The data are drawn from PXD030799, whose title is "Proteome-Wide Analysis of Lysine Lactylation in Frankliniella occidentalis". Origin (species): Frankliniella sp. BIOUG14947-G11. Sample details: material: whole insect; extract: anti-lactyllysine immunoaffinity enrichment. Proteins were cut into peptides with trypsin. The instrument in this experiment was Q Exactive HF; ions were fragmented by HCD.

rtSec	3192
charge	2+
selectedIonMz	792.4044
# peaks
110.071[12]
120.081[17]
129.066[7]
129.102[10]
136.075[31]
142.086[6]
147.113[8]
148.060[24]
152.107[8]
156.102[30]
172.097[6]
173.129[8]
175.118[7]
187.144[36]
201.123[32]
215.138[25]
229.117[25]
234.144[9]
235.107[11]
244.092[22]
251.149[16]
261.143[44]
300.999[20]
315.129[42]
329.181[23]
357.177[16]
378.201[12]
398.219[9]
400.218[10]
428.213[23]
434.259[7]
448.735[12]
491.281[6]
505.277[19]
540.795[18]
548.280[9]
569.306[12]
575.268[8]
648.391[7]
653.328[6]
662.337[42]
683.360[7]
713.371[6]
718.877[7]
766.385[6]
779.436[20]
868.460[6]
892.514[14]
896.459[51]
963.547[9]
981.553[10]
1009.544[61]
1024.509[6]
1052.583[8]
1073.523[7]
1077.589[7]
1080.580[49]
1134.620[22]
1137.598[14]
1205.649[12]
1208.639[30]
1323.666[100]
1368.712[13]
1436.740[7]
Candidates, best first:
- IHFGPSGK[Lactyl]LAGADIE - 90%
Elemental formula: C71H110N18O23
Precursor mass error: -3.1 ppm
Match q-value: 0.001
Stretches of unproven order: I1-H2, G4-K8
Interpreted peaks: 1323.666 b_13 | 1009.544 b_9 | 896.459 b_8 | 1080.580 b_10 | 261.143 y_2 | 315.129 int AGAD | 662.337 b_13(2+) | 201.123 int DI-CO | 1208.639 b_12 | 229.117 int DI | 148.060 y_1 | 244.092 int GAD | 505.277 b_9(2+) | 540.795 b_10(2+) | 120.081 Imm-F | 251.149 b_2 | 357.177 int GADI | 1137.598 b_11 | 448.735 b_8(2+) | 110.071 Imm-H | 569.306 b_11(2+) | 981.553 a_9 | 398.219 b_3 | 575.268 y_6 | 1052.583 a_10 | 1436.740 b_14 | 718.877 b_14(2+) | 129.066 int AG | 868.460 a_8 | 653.328 b_13-H2O(2+)